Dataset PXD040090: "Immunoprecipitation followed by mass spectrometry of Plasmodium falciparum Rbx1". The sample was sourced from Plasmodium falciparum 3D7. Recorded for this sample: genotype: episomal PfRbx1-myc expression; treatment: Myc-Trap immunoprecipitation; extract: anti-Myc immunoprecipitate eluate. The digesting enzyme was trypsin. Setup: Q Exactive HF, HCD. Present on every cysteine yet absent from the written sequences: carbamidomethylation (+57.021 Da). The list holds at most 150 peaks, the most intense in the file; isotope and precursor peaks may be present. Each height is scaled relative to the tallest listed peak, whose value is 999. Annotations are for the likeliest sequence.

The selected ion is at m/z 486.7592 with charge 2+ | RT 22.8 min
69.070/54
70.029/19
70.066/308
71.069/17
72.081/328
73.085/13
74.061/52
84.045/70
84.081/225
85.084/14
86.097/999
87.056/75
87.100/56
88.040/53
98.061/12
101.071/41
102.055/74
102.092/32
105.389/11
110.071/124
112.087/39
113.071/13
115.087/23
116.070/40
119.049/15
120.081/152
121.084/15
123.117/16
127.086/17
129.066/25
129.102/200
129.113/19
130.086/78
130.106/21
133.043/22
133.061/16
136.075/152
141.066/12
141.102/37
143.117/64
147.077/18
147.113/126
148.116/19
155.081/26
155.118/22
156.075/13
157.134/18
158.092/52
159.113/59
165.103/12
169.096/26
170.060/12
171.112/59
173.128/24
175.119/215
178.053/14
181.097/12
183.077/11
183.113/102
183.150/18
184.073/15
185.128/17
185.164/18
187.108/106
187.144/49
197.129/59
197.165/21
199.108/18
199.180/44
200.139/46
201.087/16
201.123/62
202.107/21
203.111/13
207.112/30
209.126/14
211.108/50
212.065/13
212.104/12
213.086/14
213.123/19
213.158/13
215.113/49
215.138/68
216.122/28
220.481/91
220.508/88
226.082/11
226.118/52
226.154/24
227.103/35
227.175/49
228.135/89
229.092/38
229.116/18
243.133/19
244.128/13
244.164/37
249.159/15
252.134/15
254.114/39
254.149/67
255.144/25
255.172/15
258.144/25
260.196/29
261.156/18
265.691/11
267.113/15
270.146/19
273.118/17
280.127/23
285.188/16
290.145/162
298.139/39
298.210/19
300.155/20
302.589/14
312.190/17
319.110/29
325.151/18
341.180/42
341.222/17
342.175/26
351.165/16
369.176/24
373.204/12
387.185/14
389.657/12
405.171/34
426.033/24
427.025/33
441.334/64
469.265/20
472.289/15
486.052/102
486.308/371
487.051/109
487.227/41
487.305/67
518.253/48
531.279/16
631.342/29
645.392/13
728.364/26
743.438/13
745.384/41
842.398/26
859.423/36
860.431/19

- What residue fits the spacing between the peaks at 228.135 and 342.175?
  The spacing comes out at 114.040. That corresponds to asparagine (N), residue mass 114.043.

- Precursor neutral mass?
  That works out to 971.504 Da: (m/z − 1.00728) × 2.

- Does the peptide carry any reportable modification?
  No reportable modification.

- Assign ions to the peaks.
  175.119 y1 | 290.145 y2 | 405.171 y3 | 518.253 y4 | 631.342 y5 | 745.384 y6 | 859.423 y7 | 228.135 b2 | 342.175 b3 | 158.092 y1-NH3 | 273.118 y2-NH3 | 728.364 y6-NH3 | 842.398 y7-NH3 | 211.108 b2-NH3 | 325.151 b3-NH3 | 200.139 a2 | 86.097 imm. L/I | 87.056 imm. N | 88.040 imm. D | 112.087 imm. R-NH3 | 129.113 imm. R | 87.100 imm. L/I isotope | 860.431 y7 isotope

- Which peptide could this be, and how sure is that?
  INNLLDDR
Probability correct: 99%

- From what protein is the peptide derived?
  AP-1 complex subunit gamma, putative (PF3D7_1455500, Q8IKS3), residues 177 to 184.

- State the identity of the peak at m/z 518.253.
  Ion y4 is the peak at m/z 518.253: the last 4 residues (LDDR), charge 1+.